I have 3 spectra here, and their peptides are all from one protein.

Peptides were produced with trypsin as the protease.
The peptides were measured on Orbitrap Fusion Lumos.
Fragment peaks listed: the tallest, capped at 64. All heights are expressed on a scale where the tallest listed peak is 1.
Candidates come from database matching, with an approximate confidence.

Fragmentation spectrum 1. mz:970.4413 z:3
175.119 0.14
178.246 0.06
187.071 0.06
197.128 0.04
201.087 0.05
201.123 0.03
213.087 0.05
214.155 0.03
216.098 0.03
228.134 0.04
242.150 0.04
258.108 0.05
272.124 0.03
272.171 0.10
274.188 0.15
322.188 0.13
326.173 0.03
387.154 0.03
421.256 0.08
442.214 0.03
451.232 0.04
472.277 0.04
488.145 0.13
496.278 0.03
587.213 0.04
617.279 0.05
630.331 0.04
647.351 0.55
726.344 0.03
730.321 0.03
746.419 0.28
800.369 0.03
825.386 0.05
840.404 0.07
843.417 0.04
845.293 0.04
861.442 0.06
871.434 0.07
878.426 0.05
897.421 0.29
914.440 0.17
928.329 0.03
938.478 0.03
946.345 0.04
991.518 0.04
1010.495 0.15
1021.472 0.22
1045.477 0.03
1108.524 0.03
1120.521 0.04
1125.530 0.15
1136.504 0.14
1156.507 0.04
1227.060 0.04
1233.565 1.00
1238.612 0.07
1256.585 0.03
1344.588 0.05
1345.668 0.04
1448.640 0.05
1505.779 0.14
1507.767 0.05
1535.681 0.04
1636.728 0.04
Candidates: {"QLSSGPC[Carbamidomethyl]LAMEVTSSQPDC[Carbamidomethyl]DVPVEFR": "firm, 99%"}
Fragment matches: 175.119: y(1), 197.128: internal VP, 201.123: internal LS, 213.087: internal PD, 214.155: a(2), 216.098: internal SQ, 242.150: b(2), 322.188: y(2), 326.173: internal PVE, 442.214: internal PC[Carbamidomethyl]LA, 451.232: y(3), 488.145: internal PDC[Carbamidomethyl]D, 587.213: internal PDC[Carbamidomethyl]DV, 617.279: y(10)++, 630.331: y(5)-NH3, 647.351: y(5), 730.321: b(7), 746.419: y(6), 825.386: b(8)-H2O, 843.417: b(8), 861.442: y(7), 897.421: b(9)-NH3, 914.440: b(9), 1021.472: y(8), 1045.477: b(10), 1136.504: y(9), 1156.507: b(11)-H2O, 1233.565: y(10), 1344.588: y(11)-NH3, 1448.640: y(12), 1535.681: y(13), 1636.728: y(14)

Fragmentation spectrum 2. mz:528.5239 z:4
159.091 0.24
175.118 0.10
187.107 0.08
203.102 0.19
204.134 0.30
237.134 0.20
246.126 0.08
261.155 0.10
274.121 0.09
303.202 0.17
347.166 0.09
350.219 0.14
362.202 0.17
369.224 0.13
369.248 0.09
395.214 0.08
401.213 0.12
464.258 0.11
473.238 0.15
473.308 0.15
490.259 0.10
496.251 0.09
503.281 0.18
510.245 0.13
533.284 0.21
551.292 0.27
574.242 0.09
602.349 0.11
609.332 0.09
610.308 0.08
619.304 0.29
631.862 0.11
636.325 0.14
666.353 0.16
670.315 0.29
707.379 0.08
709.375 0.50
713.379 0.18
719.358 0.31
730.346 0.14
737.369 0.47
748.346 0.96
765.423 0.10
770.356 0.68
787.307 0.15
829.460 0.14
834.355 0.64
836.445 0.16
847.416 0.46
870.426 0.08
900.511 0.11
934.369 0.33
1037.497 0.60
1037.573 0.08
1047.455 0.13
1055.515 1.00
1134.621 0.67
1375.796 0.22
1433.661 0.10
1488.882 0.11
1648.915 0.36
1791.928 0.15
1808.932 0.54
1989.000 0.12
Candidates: {"NSTC[Carbamidomethyl]C[Carbamidomethyl]IIKPHAVQEGLVGK": "firm, 99%"}
Fragment matches: 187.107: y(2)-NH3, 204.134: y(2), 303.202: y(3), 473.308: y(5), 533.284: internal PHAVQ, 602.349: y(6), 631.862: y(12)++, 713.379: y(7)-NH3, 900.511: y(9), 1037.573: y(10), 1134.621: y(11), 1375.796: y(13), 1488.882: y(14), 1648.915: y(15), 1791.928: y(16)-NH3, 1808.932: y(16)
Further peaks fit a co-eluting peptide: VHINSWVEEQTNK, 3+, precursor 528.60. Ions: 237.134: b(2), 261.155: y(2), 350.219: b(3), 362.202: y(3), 464.258: b(4), 490.259: y(4), 551.292: b(5), 619.304: y(5), 737.369: b(6), 748.346: y(6), 847.416: y(7)

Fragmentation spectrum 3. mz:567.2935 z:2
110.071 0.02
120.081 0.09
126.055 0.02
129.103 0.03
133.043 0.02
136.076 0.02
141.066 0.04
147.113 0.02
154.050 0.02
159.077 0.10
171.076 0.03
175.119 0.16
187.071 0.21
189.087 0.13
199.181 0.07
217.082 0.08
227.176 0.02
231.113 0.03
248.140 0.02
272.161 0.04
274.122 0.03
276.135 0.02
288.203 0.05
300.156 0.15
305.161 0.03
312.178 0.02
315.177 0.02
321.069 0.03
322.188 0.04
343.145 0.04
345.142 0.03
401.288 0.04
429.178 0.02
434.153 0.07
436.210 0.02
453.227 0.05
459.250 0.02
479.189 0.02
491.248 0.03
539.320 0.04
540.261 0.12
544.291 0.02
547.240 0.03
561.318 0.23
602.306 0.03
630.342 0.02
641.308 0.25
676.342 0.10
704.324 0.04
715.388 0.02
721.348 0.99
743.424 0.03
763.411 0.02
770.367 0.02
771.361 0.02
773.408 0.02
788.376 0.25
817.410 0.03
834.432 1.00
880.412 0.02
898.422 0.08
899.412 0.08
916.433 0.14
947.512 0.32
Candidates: {"GEILC[Carbamidomethyl]C[Carbamidomethyl]ILR": "firm, 99%"}
Fragment matches: 133.043: C(cam) immonium, 159.077: a(2), 175.119: y(1), 187.071: b(2), 199.181: internal IL-CO, 227.176: internal IL, 272.161: a(3), 274.122: internal LC[Carbamidomethyl], 288.203: y(2), 300.156: b(3), 321.069: internal C[Carbamidomethyl]C[Carbamidomethyl], 401.288: y(3), 434.153: internal LC[Carbamidomethyl]C[Carbamidomethyl], 544.291: y(4)-NH3, 547.240: internal ILC[Carbamidomethyl]C[Carbamidomethyl], 561.318: y(4), 704.324: y(5)-NH3, 721.348: y(5), 817.410: y(6)-NH3, 834.432: y(6), 947.512: y(7)

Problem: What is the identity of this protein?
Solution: DM10 domain-containing protein (g.26667, A0A1B6FBE1, Cuerna arida).

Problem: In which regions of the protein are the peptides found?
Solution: GEILCCILR (110-118), NSTCCIIKPHAVQEGLVGK (243-261), QLSSGPCLAMEVTSSQPDCDVPVEFR (306-331).

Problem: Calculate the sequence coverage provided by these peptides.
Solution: 54 of its 385 residues (14%).